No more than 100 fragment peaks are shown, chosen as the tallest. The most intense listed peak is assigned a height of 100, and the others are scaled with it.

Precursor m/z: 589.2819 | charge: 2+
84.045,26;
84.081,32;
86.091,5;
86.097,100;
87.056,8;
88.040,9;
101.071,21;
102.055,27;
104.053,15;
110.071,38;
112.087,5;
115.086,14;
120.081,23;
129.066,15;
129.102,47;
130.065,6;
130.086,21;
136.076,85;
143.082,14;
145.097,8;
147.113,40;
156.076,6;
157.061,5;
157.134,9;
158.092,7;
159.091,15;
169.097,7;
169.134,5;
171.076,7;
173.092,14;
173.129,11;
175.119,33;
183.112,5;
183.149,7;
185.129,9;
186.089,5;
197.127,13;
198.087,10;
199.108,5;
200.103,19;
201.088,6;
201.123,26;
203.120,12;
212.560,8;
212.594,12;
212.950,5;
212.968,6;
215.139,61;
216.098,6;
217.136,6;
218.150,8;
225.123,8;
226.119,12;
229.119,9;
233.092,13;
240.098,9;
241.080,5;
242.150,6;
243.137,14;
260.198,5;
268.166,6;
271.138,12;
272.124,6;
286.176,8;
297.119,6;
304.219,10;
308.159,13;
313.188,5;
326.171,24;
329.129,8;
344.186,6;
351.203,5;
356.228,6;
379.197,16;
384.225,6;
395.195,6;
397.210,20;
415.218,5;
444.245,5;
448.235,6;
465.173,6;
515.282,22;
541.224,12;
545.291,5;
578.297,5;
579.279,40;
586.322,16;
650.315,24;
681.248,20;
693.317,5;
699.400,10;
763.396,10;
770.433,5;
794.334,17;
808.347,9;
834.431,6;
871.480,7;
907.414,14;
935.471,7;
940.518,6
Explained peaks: y1 +R 175.119; y3 +EC[+58.0055] 465.173; y5 +TD 681.248; y6 +L 794.334; y7 +L 907.414; b2 +AA 143.082; b3 +G 200.103; b4 +A 271.138; b5 +L 384.225; y1-NH3 158.092; a2 115.086; a5 356.228; Imm-E-H2O 84.045; Imm-L/I 86.097; Imm-D 88.040; Imm-E 102.055; Imm-R-NH3 112.087
Best candidate: AAGALLTDEC[+58.0055]R
Chance of being right: 99%
Also possible: none
Monoisotopic mass: 1176.5445 Da
Error: +4.0 ppm
Intensity explained: 24%
Bond coverage: 7 of 10
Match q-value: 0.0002
Protein: Mono-ADP ribosylhydrolase 1 (MACROD1, U3BSU5)
Neutral mass: 1176.549 Da
Likely co-fragmented peptide: EITALAPSTM[+15.9949]K (2+, m/z 589.31): y1 147.113; y3 395.195; b4 415.218; y5 579.279; y6 650.315; y7 763.396

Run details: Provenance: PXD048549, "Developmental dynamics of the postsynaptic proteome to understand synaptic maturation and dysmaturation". Species listed for the study: Callithrix jacchus and Mus musculus. Sample conditions: health: normal; time: adult; extract: postsynaptic density fraction. Protease used: trypsin. MS instrument: Q Exactive HF-X | fragmentation: HCD.